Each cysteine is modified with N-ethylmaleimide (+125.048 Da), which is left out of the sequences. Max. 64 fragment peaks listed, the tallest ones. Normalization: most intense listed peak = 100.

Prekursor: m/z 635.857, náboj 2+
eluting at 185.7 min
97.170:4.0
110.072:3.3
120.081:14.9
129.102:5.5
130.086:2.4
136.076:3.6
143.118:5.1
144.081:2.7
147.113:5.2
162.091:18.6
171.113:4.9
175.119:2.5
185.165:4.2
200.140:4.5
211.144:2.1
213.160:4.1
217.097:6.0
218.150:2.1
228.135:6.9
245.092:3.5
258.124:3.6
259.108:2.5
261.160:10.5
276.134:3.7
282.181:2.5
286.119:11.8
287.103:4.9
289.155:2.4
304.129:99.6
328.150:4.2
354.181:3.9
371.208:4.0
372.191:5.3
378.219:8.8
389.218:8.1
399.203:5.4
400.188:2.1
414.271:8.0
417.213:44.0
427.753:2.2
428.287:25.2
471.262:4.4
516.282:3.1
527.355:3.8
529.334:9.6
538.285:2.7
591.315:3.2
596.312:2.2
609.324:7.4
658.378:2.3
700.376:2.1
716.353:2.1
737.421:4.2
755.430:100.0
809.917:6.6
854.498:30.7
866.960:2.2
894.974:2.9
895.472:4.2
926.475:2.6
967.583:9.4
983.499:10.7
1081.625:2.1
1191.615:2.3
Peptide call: (ac)-FNIVPETPLAK (more likely than not)
Measured neutral mass: 1269.699 Da
Ions assigned:
- 120.081: F immonium
- 129.102: y(1)-H2O
- 130.086: y(1)-NH3
- 147.113: y(1)
- 162.091: a(1)
- 185.165: internal IV-CO
- 200.140: y(2)-H2O
- 211.144: internal PL
- 213.160: internal IV
- 218.150: y(2)
- 228.135: internal NI
- 276.134: a(2)
- 282.181: internal PLA
- 286.119: b(2)-H2O
- 287.103: b(2)-NH3
- 304.129: b(2)
- 328.150: internal PET
- 378.219: y(7) 2+
- 389.218: a(3)
- 399.203: b(3)-H2O
- 400.188: b(3)-NH3
- 417.213: b(3)
- 427.753: y(8) 2+
- 428.287: y(4)
- 516.282: b(4)
- 529.334: y(5)
- 538.285: internal PETPL
- 596.312: b(5)-NH3
- 609.324: internal PETPLA
- 658.378: y(6)
- 737.421: y(7)-H2O
- 755.430: y(7)
- 854.498: y(8)
- 967.583: y(9)
- 1081.625: y(10)

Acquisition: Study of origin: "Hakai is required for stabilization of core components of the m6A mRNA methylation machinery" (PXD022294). Source species: Drosophila melanogaster. Recorded for this sample: strain: S2R+; material: cells; genotype: control knockdown (lacZ dsRNA). Enzyme used for proteolysis: trypsin. The measurements used Q Exactive Plus as the mass spectrometer and HCD for fragmentation.